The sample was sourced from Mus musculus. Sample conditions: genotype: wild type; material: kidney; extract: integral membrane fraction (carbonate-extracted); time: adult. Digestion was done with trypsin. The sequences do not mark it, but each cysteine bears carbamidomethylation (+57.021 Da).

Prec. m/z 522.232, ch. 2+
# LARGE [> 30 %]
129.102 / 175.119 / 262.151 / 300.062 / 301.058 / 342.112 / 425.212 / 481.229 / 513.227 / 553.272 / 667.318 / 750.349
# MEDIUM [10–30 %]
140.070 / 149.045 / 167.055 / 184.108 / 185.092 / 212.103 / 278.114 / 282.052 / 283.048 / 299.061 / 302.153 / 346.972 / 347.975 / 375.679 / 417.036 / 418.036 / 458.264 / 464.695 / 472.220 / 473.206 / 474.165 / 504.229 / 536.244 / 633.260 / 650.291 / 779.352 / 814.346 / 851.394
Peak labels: y1 +R (175.119), y2 +S (262.151), y3 +Y (425.212), y4 +Q (553.272), y5 +N (667.318), y6 +M(ox) (814.346), y4-17 (536.244), y5-17 (650.291), y6-64 (750.349), y7-64 (851.394), b2-18 (212.103), b4-17 (474.165), p-18^2 (513.227)
Sequence: QTM(ox)NQYSR
Match probability: 99%
Alternative assignments: none close
PTMs: oxidation on M3 | Intensity explained: 43% | Bond coverage: 6 of 7 | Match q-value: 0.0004 | Protein: Amino acid transporter heavy chain SLC3A1 (Slc3a1, Q91WV7) | Location: 365-372 | Neutral mass: 1042.449 Da | Stretches of unproven order: Q1-T2